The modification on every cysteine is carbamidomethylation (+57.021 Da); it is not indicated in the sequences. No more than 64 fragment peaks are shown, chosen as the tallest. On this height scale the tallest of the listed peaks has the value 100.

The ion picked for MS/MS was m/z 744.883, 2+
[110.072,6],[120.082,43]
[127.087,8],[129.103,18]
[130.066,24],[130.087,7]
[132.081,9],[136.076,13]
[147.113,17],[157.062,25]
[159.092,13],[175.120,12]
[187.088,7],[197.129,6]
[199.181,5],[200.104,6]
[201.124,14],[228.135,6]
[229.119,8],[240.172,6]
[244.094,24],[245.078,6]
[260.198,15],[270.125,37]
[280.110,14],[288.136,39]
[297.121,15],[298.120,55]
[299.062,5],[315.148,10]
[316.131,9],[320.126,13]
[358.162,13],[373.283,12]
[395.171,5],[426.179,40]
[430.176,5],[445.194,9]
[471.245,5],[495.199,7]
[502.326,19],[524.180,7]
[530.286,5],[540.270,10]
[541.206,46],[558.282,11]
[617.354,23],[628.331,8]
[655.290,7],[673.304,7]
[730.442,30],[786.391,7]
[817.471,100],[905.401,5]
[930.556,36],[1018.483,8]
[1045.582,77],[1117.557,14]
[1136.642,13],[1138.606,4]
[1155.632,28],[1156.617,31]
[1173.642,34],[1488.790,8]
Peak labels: 147.113 -> y1 +K; 260.198 -> y2 +L; 373.283 -> y3 +L; 502.326 -> y4 +E; 617.354 -> y5 +D; 730.442 -> y6 +L; 817.471 -> y7 +S; 930.556 -> y8 +L; 1045.582 -> y9 +D; 1173.642 -> y10 +Q; 316.131 -> b2 +EW; 129.103 -> y1-18; 130.087 -> y1-17; 1155.632 -> y10-18; 1156.617 -> y10-17; 298.120 -> b2-18; 426.179 -> b3-18; 541.206 -> b4-18; 288.136 -> a2; 201.124 -> int(LS); 229.119 -> int(DL); 244.094 -> int(QD); 245.078 -> int(DE); 315.148 -> int(WQ); 358.162 -> int(LDE); 430.176 -> int(WQD); 445.194 -> int(SLDE); 471.245 -> int(LDEL); 159.092 -> imm(W)
Possible identities:
#1 EWQDLSLDELLK, probability 85%
#2 EWQDLSIDELLK, probability 15%
Mass alone cannot separate the I and L versions.
PTMs: none | Molecular formula: C67H105N15O23 | Calculated mass: 1487.7508 Da | Share of listed intensity explained: 66% | Bond coverage: 10 of 11 | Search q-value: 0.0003 | Observed mass: 1487.751 Da

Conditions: This one is from Enterobacter cloacae. The sample: strain: ATCC 23355; material: cell lysate; extract: streptavidin enrichment of click-labelled proteins. The enzyme used for digestion was trypsin. Measurements were performed with Q Exactive Plus as the instrument. Note that fragments of known charge are reported as if singly charged.